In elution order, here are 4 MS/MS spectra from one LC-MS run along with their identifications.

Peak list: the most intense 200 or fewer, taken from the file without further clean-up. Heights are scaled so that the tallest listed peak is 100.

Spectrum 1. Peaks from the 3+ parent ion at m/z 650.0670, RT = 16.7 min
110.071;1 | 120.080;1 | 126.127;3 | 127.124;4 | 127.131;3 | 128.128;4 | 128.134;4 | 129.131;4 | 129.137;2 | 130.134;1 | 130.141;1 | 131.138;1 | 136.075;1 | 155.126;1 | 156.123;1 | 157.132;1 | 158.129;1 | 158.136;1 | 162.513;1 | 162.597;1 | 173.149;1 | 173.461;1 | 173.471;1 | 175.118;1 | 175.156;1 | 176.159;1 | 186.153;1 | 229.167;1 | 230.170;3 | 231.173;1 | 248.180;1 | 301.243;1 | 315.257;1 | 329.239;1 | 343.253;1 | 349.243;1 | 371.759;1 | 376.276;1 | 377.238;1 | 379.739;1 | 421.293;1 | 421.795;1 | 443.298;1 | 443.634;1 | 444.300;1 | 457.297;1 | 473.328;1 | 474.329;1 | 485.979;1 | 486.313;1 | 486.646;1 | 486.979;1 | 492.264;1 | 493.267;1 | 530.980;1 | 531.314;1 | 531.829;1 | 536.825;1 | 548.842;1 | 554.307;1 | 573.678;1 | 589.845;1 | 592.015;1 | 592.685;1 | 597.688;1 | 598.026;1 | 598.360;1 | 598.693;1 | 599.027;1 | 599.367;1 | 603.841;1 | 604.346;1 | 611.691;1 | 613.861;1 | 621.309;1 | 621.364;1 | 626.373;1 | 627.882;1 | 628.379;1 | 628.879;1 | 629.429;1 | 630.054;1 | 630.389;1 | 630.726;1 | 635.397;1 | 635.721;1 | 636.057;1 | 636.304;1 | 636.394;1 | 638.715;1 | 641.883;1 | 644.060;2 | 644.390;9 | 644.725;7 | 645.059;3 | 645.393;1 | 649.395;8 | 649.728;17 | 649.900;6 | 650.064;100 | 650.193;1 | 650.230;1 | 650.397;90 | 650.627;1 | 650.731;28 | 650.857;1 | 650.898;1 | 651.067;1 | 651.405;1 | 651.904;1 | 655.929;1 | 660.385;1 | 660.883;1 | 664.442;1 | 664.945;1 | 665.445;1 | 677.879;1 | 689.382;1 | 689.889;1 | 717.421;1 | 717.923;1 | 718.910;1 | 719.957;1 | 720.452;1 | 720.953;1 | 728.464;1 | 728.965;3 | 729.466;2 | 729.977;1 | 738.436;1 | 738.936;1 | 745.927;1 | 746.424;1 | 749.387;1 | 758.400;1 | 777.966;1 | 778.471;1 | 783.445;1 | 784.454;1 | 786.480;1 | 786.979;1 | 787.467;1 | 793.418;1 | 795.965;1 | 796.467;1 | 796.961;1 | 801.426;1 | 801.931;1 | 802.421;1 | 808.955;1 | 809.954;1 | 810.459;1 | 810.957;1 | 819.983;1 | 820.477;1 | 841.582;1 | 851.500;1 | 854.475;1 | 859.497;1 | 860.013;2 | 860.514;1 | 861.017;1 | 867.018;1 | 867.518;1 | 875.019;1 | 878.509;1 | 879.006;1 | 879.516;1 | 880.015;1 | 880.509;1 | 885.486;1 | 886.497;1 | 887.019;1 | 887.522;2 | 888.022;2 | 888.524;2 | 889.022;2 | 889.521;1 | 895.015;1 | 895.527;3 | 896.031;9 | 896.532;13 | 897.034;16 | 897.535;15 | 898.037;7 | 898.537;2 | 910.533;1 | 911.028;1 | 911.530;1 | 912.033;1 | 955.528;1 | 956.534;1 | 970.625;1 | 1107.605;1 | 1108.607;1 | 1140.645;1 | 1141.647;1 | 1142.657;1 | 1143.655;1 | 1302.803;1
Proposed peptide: (tmt)-FDEK(tmt)EVIRPK(tmt), probability 99%
Elemental formula: C81[13C]12H153N18[15N]3O23
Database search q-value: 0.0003
Residues whose order the peaks leave open: none
Fragment matches: 376.276: y1 | 473.328: y2 | 629.429: y3 | 371.759: y4 2+ | 841.582: y5 | 421.293: y5 2+ | 970.625: y6 | 664.442: y7 2+ | 443.298: y7 3+ | 728.965: y8 2+ | 486.313: y8 3+ | 786.480: y9 2+ | 377.238: b1 | 492.264: b2 | 621.309: b3 | 1107.605: b5 | 554.307: b5 2+ | 603.841: b6 2+ | 660.385: b7 2+ | 738.436: b8 2+ | 655.929: y7-NH3 2+ | 719.957: y8-H2O 2+ | 349.243: a1 | 644.060: p-H2O 3+ | 644.390: p-NH3 3+ | 650.064: p 3+ | 120.080: imm F | 230.170: intact tag | 126.127: reporter | 127.124: reporter | 127.131: reporter | 128.128: reporter | 128.134: reporter | 129.131: reporter | 129.137: reporter | 130.134: reporter | 130.141: reporter | 131.138: reporter | 231.173: intact tag isotope | 421.795: y5 2+ isotope | 443.634: y7 3+ isotope | 474.329: y2 isotope | 486.646: y8 3+ isotope | 486.979: y8 3+ 2nd isotope | 493.267: b2 isotope | 604.346: b6 2+ isotope | 644.725: p-NH3 3+ isotope | 645.059: p-NH3 3+ 2nd isotope | 645.393: p-NH3 3+ 3rd isotope | 650.397: p 3+ isotope | 650.731: p 3+ 2nd isotope | 651.067: p 3+ 3rd isotope | 660.883: b7 2+ isotope | 664.945: y7 2+ isotope | 665.445: y7 2+ 2nd isotope | 720.452: y8-H2O 2+ isotope | 720.953: y8-H2O 2+ 2nd isotope | 729.466: y8 2+ isotope | 738.936: b8 2+ isotope | 786.979: y9 2+ isotope | 1108.607: b5 isotope

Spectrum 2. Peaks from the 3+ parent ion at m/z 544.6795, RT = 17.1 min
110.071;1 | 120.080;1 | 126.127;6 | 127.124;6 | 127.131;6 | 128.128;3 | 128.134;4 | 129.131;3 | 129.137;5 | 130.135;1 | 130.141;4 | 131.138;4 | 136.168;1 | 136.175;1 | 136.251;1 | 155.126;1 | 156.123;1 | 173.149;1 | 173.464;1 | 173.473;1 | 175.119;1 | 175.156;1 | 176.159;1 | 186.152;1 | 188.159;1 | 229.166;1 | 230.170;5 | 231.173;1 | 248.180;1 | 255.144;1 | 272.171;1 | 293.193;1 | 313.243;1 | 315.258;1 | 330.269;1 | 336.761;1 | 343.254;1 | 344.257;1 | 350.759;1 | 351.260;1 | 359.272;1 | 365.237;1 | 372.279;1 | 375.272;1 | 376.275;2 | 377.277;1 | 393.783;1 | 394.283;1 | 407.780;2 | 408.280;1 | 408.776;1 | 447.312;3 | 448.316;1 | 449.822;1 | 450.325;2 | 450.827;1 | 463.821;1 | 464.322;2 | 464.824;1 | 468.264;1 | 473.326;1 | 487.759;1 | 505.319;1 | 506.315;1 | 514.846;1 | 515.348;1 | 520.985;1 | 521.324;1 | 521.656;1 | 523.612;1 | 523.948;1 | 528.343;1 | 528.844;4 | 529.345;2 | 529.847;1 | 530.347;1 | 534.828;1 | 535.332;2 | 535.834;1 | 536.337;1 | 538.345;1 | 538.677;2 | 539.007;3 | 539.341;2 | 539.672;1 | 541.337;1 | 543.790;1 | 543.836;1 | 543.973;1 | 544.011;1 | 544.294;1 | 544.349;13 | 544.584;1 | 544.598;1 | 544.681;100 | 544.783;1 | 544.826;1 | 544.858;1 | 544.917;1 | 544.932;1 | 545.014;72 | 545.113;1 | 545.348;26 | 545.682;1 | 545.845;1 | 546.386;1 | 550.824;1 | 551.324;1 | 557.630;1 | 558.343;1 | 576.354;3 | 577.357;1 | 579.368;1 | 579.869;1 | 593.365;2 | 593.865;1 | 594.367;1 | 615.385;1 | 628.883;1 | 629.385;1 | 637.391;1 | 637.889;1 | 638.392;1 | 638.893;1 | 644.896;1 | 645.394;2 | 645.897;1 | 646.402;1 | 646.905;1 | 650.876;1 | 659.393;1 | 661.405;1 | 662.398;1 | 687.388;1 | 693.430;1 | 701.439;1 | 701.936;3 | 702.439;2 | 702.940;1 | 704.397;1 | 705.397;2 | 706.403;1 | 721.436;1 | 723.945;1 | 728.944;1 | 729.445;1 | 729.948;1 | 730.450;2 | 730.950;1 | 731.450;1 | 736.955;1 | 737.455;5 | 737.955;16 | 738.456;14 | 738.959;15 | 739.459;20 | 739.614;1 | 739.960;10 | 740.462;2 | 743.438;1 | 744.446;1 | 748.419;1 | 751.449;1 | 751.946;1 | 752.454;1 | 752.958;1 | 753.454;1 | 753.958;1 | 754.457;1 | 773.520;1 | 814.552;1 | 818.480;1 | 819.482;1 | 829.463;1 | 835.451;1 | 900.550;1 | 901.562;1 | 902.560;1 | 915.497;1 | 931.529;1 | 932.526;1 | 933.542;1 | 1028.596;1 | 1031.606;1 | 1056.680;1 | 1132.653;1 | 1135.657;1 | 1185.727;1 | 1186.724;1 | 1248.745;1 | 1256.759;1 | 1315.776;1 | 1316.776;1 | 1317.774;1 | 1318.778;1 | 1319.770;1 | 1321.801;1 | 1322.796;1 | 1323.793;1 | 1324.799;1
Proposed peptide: (tmt)-LK(tmt)NLEEAK(tmt), probability 99%
Elemental formula: C65[13C]12H133N14[15N]3O20
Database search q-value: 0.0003
Residues whose order the peaks leave open: none
Fragment matches: 376.275: y1 | 447.312: y2 | 576.354: y3 | 705.397: y4 | 818.480: y5 | 932.526: y6 | 645.394: y7 2+ | 343.254: b1 | 350.759: b2 2+ | 814.552: b3 | 407.780: b3 2+ | 464.322: b4 2+ | 1056.680: b5 | 528.844: b5 2+ | 1185.727: b6 | 593.365: b6 2+ | 1256.759: b7 | 628.883: b7 2+ | 558.343: y3-H2O | 687.388: y4-H2O | 915.497: y6-NH3 | 315.258: a1 | 538.677: p-H2O 3+ | 539.007: p-NH3 3+ | 544.681: p 3+ | 230.170: intact tag | 126.127: reporter | 127.124: reporter | 127.131: reporter | 128.128: reporter | 128.134: reporter | 129.131: reporter | 129.137: reporter | 130.135: reporter | 130.141: reporter | 131.138: reporter | 231.173: intact tag isotope | 344.257: b1 isotope | 351.260: b2 2+ isotope | 377.277: y1 isotope | 408.280: b3 2+ isotope | 448.316: y2 isotope | 464.824: b4 2+ isotope | 529.345: b5 2+ isotope | 529.847: b5 2+ 2nd isotope | 539.341: p-NH3 3+ isotope | 539.672: p-NH3 3+ 2nd isotope | 577.357: y3 isotope | 593.865: b6 2+ isotope | 594.367: b6 2+ 2nd isotope | 629.385: b7 2+ isotope | 645.897: y7 2+ isotope | 646.402: y7 2+ 2nd isotope | 646.905: y7 2+ 3rd isotope | 706.403: y4 isotope | 819.482: y5 isotope | 1186.724: b6 isotope

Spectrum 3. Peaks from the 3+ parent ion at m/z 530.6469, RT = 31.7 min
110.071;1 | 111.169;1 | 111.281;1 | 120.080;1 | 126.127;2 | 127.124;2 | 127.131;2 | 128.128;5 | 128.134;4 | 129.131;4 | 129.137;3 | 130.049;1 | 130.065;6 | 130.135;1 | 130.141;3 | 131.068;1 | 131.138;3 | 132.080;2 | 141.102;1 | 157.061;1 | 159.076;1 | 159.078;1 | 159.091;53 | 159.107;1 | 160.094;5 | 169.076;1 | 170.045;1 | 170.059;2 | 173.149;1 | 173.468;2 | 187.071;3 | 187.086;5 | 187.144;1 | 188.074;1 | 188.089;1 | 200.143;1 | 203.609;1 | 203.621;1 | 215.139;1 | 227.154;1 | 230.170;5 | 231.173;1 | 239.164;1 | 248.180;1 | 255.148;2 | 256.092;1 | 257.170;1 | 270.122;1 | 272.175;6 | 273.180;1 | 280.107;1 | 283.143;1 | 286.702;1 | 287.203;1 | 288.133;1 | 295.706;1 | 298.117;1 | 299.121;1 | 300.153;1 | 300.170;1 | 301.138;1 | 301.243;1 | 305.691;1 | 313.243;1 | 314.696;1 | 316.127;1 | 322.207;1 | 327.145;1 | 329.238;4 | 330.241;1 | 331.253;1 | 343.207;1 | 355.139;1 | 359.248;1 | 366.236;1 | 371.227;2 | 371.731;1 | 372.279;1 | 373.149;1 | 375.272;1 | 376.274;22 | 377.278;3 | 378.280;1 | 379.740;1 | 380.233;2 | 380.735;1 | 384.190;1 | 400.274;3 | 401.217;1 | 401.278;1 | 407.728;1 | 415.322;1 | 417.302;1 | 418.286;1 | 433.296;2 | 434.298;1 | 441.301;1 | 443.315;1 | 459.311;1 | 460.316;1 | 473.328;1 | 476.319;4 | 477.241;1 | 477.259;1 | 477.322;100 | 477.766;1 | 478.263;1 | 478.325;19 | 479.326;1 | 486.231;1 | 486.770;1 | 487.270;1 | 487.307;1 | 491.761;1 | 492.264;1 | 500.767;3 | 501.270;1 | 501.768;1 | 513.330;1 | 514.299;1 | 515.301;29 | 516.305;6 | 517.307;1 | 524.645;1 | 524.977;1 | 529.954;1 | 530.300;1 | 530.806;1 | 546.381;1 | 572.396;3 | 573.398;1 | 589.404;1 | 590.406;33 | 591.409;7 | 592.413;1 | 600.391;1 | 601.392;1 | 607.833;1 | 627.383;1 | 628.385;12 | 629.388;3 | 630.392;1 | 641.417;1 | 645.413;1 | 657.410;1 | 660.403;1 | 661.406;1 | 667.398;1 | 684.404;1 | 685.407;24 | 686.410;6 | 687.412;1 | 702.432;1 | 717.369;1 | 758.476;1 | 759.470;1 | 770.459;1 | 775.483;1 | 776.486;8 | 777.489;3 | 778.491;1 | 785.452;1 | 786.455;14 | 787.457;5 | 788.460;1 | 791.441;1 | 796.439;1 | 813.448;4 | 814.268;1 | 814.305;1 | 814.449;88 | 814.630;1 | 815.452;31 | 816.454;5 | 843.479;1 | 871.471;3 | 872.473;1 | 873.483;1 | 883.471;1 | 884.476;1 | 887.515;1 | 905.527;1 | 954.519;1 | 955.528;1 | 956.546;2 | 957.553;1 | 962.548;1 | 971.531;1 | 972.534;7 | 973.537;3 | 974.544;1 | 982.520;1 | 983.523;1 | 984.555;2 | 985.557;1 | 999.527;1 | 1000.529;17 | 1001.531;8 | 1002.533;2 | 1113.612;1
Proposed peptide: (tmt)-VADIGEWITK(tmt), probability 99%
Elemental formula: C68[13C]8H122N14[15N]2O20
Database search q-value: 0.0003
Residues whose order the peaks leave open: none
Fragment matches: 376.274: y1 | 477.322: y2 | 239.164: y2 2+ | 590.406: y3 | 295.706: y3 2+ | 776.486: y4 | 905.527: y5 | 962.548: y6 | 329.238: b1 | 400.274: b2 | 515.301: b3 | 628.385: b4 | 685.407: b5 | 814.449: b6 | 1000.529: b7 | 1113.612: b8 | 359.248: y1-NH3 | 459.311: y2-H2O | 572.396: y3-H2O | 286.702: y3-H2O 2+ | 758.476: y4-H2O | 379.740: y4-H2O 2+ | 380.233: y4-NH3 2+ | 887.515: y5-H2O | 667.398: b5-H2O | 796.439: b6-H2O | 982.520: b7-H2O | 301.243: a1 | 372.279: a2 | 487.307: a3 | 600.391: a4 | 657.410: a5 | 786.455: a6 | 972.534: a7 | 524.645: p-H2O 3+ | 159.076: int(AD-CO) | 187.071: int(AD) | 187.144: int(IT-CO) | 215.139: int(IT) | 272.175: int(WI-CO) | 288.133: int(EW-CO) | 298.117: int(EW-H2O) | 300.153: int(ADI) | 300.170: int(WI) | 316.127: int(EW) | 355.139: int(GEW-H2O) | 373.149: int(GEW) | 401.217: int(WIT) | 486.231: int(IGEW) | 159.091: imm W | 230.170: intact tag | 126.127: reporter | 127.124: reporter | 127.131: reporter | 128.128: reporter | 128.134: reporter | 129.131: reporter | 129.137: reporter | 130.135: reporter | 130.141: reporter | 131.138: reporter | 160.094: imm W isotope | 188.074: int(AD) isotope | 231.173: intact tag isotope | 273.180: int(WI-CO) isotope | 299.121: int(EW-H2O) isotope | 330.241: b1 isotope | 377.278: y1 isotope | 378.280: y1 2nd isotope | 380.735: y4-NH3 2+ isotope | 401.278: b2 isotope | 460.316: y2-H2O isotope | 478.325: y2 isotope | 479.326: y2 2nd isotope | 516.305: b3 isotope | 517.307: b3 2nd isotope | 524.977: p-H2O 3+ isotope | 573.398: y3-H2O isotope | 591.409: y3 isotope | 592.413: y3 2nd isotope | 601.392: a4 isotope | 629.388: b4 isotope | 630.392: b4 2nd isotope | 686.410: b5 isotope | 687.412: b5 2nd isotope | 777.489: y4 isotope | 778.491: y4 2nd isotope | 787.457: a6 isotope | 788.460: a6 2nd isotope | 815.452: b6 isotope | 816.454: b6 2nd isotope | 973.537: a7 isotope | 974.544: a7 2nd isotope | 983.523: b7-H2O isotope | 1001.531: b7 isotope | 1002.533: b7 2nd isotope

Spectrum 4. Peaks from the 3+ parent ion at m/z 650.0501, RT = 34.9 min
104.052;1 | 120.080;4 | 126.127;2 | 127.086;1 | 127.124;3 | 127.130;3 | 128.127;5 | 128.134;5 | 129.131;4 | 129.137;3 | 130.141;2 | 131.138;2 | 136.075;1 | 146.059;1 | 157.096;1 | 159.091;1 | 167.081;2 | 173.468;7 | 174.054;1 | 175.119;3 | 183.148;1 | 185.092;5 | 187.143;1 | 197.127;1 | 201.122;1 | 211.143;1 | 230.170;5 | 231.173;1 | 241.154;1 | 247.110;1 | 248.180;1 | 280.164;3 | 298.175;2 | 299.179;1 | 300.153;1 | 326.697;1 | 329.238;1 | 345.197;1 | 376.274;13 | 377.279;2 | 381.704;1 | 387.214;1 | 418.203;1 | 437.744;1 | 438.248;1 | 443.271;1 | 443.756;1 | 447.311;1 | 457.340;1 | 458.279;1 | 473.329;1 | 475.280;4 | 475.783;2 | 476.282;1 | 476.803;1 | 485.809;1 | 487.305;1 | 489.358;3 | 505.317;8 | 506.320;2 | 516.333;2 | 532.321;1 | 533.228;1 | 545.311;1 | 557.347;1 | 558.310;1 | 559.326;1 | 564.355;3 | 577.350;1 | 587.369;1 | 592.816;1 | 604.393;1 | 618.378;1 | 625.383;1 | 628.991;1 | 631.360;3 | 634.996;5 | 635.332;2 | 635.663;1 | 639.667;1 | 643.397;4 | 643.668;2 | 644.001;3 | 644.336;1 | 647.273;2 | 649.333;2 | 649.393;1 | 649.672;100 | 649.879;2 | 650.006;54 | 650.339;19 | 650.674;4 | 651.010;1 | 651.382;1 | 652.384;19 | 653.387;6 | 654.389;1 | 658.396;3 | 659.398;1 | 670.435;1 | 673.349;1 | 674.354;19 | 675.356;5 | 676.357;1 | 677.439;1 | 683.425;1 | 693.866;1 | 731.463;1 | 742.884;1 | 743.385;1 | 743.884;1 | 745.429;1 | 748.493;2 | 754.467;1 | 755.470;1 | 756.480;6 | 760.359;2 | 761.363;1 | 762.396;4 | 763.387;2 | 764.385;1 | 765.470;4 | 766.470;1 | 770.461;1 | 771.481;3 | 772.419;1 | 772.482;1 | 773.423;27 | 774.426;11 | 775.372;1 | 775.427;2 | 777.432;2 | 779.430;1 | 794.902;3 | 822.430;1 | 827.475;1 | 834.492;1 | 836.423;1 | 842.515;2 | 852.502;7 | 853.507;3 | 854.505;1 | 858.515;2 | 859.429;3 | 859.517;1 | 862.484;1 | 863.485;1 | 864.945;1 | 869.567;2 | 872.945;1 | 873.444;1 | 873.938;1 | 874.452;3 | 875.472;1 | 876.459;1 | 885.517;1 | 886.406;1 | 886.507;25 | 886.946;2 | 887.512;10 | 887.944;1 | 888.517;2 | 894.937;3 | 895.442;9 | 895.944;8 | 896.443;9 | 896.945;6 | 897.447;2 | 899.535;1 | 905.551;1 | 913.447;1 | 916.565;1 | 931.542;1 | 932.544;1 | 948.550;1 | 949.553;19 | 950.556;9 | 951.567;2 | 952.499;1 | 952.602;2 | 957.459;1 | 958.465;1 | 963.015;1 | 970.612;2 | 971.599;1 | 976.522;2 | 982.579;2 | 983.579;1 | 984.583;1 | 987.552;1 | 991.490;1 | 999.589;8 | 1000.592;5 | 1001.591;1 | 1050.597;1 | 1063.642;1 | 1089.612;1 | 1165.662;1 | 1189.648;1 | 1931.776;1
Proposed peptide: (tmt)-DLTDVILPSIFEK(tmt), probability 99%
Elemental formula: C85[13C]8H152N16[15N]2O26
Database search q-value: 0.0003
Residues whose order the peaks leave open: none
Fragment matches: 376.274: y1 | 505.317: y2 | 652.384: y3 | 326.697: y3 2+ | 765.470: y4 | 852.502: y5 | 949.553: y6 | 475.280: y6 2+ | 345.197: b1 | 458.279: b2 | 559.326: b3 | 674.354: b4 | 773.423: b5 | 886.507: b6 | 999.589: b7 | 487.305: y2-H2O | 834.492: y5-H2O | 931.542: y6-H2O | 1165.662: b9-H2O | 745.429: a5 | 858.515: a6 | 971.599: a7 | 157.096: int(PS-CO) | 167.081: int(PS-H2O) | 183.148: int(LP-CO) | 185.092: int(PS) | 201.122: int(SI) | 211.143: int(LP) | 280.164: int(LPS-H2O) | 298.175: int(LPS) | 120.080: imm F | 230.170: intact tag | 126.127: reporter | 127.124: reporter | 127.130: reporter | 128.127: reporter | 128.134: reporter | 129.131: reporter | 129.137: reporter | 130.141: reporter | 131.138: reporter | 231.173: intact tag isotope | 299.179: int(LPS) isotope | 377.279: y1 isotope | 475.783: y6 2+ isotope | 476.282: y6 2+ 2nd isotope | 506.320: y2 isotope | 653.387: y3 isotope | 654.389: y3 2nd isotope | 675.356: b4 isotope | 676.357: b4 2nd isotope | 766.470: y4 isotope | 774.426: b5 isotope | 775.427: b5 2nd isotope | 853.507: y5 isotope | 854.505: y5 2nd isotope | 859.517: a6 isotope | 887.512: b6 isotope | 888.517: b6 2nd isotope | 932.544: y6-H2O isotope | 950.556: y6 isotope | 951.567: y6 2nd isotope | 1000.592: b7 isotope | 1001.591: b7 2nd isotope

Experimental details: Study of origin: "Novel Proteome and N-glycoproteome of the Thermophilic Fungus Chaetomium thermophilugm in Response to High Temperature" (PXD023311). Organism(s): Thermochaetoides thermophila. Recorded for this sample: strain: CGMCC 3.17990; material: mycelium; medium: CCM medium; time: 3 days growth; temperature: 30, 50 and 55 °C mixed in one TMT set; fraction: 8. Cleaved with trypsin. Instrument used: Q Exactive Plus. Fragmentation used: HCD.